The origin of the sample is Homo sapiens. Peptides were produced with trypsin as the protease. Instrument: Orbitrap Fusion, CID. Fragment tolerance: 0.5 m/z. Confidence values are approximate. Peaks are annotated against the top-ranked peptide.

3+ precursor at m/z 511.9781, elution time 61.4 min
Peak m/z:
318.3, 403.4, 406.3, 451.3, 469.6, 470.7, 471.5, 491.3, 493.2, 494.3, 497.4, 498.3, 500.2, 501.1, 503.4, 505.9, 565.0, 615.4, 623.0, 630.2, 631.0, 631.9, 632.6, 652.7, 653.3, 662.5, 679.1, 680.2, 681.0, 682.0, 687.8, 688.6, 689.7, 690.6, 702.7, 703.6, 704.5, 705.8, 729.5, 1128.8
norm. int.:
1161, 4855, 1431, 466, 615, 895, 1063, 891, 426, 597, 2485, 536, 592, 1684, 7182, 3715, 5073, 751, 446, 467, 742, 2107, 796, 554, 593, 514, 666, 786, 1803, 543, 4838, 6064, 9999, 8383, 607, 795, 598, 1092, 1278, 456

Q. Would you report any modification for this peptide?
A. Yes, this peptide carries a TMTpro tag on the N-terminus and a TMTpro tag on K6.

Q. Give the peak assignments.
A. y4^2 = 403.4, y7 +PPE = 1128.8, y7^2 = 565.0, b1 +(tmtpro)-T = 406.3, b2 +P = 503.4, b4 +PE = 729.5, b6^2 +TK(tmtpro) = 631.9, b6-18^2 = 623.0, prec-18^3 = 505.9

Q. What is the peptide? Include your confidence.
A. (tmtpro)-TPPETK(tmtpro)PR (99%)

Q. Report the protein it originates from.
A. Synaptosomal-associated protein 47 (SNAP47, Q5SQN1), residues 231 to 238.

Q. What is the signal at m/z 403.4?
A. m/z 403.4: y4^2, the last 4 residues (TKPR), charge 2+.